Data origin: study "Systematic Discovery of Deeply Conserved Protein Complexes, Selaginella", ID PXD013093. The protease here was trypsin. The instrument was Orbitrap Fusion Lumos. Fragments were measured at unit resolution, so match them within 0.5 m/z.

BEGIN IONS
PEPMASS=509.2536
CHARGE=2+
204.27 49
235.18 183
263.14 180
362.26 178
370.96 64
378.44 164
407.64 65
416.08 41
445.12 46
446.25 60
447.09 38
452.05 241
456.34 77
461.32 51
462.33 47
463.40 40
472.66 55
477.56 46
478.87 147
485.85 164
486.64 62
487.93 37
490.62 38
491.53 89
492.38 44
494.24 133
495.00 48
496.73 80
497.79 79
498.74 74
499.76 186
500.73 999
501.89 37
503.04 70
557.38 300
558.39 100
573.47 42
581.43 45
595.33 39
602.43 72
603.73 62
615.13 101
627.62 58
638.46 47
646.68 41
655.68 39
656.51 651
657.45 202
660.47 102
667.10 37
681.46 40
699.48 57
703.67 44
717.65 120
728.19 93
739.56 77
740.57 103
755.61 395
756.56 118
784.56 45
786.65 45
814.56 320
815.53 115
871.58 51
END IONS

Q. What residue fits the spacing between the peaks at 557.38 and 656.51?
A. The gap is 99.13, which matches valine (V), residue mass 99.07.

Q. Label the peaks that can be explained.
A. {"204.27": "y2 +GK", "456.34": "y4 +HD", "557.38": "y5 +T", "656.51": "y6 +V", "755.61": "y7 +V", "378.44": "y7 2+", "452.05": "y8 2+ +F", "263.14": "b2 +DF", "362.26": "b3 +V", "461.32": "b4 +V", "699.48": "b6 +TH", "814.56": "b7 +D", "871.58": "b8 +G", "638.46": "y6-H2O", "681.46": "b6-H2O", "235.18": "a2", "500.73": "precursor-H2O 2+", "558.39": "y5 M+1", "657.45": "y6 M+1", "756.56": "y7 M+1", "815.53": "b7 M+1"}

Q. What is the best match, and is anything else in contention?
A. DFVVTHDGK (confidence 0.99)

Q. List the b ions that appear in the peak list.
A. b2, b3, b4, b6, b7 and b8.

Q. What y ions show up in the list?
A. y2, y4, y5, y6, y7 and y8.